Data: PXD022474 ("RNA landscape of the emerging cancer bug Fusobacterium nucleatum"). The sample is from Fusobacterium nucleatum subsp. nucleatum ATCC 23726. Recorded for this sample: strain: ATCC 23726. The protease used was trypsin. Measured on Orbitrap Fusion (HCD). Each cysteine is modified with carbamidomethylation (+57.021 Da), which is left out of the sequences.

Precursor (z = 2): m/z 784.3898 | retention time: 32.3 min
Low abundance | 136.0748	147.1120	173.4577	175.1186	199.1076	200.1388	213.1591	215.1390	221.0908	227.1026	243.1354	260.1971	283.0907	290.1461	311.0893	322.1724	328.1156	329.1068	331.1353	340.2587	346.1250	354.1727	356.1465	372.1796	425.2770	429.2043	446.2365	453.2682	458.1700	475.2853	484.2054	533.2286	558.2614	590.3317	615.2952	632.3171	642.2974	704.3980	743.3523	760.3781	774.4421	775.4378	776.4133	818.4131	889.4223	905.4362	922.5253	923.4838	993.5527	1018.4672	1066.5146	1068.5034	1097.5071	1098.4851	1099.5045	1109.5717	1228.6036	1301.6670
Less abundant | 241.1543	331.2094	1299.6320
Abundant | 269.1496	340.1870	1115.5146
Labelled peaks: 175.1186 y1 | 199.1076 internal PE-28 | 227.1026 internal PE | 241.1543 a2 | 269.1496 b2 | 322.1724 b3-18 | 331.2094 y3 | 340.1870 b3 | 356.1465 internal PEE | 372.1796 y6-17(2+) | 425.2770 a4 | 429.2043 y4-17 | 446.2365 y4 | 453.2682 b4 | 484.2054 internal PEEQ | 558.2614 y9(2+) | 615.2952 y5-17 | 632.3171 y5 | 743.3523 y6-17 | 760.3781 y6 | 889.4223 y7 | 1018.4672 y8 | 1097.5071 y9-18 | 1098.4851 y9-17 | 1115.5146 y9 | 1228.6036 y10 | 1299.6320 y11
Proposed peptide: [Delta:H(2)C(2)]-LEALPEEQWDGVR
Conf.: 80%
Could also be: something unlisted 20%
Neutral mass: 1566.765 Da